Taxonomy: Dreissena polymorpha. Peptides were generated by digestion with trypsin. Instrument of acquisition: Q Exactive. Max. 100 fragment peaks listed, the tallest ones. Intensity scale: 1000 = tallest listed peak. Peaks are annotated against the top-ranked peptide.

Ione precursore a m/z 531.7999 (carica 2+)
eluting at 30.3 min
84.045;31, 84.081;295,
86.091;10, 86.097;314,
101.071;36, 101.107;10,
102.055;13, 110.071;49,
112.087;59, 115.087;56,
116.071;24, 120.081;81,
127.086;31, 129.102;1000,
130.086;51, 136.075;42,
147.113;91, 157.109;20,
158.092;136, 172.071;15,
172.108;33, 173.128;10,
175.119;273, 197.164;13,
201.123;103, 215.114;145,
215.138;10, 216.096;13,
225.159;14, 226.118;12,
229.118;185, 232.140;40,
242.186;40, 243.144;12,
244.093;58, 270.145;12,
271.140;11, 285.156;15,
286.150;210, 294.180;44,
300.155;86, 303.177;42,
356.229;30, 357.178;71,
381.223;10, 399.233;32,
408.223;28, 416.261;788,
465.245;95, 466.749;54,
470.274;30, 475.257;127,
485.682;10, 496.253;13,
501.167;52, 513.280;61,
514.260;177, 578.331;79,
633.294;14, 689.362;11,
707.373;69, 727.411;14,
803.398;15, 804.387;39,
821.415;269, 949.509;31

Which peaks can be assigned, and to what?
84.045: E-H2O immonium; 84.081: K-NH3 immonium; 86.097: L/I immonium; 101.107: K immonium; 102.055: E immonium; 120.081: F immonium; 129.102: y1-H2O; 130.086: y1-NH3; 147.113: y1; 225.159: b2-NH3; 242.186: b2; 285.156: LGN internal; 294.180: y2; 300.155: ELG internal; 356.229: b3; 357.178: NEL internal; 408.223: y3; 465.245: y4; 466.749: y8-NH3++; 475.257: y8++; 578.331: y5; 689.362: y6-H2O; 707.373: y6; 803.398: y7-H2O; 804.387: y7-NH3; 821.415: y7; 949.509: y8

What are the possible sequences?
- IKNELGNFK (prob. 99%)

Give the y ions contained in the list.
y1, y2, y3, y4, y5, y6, y7 and y8.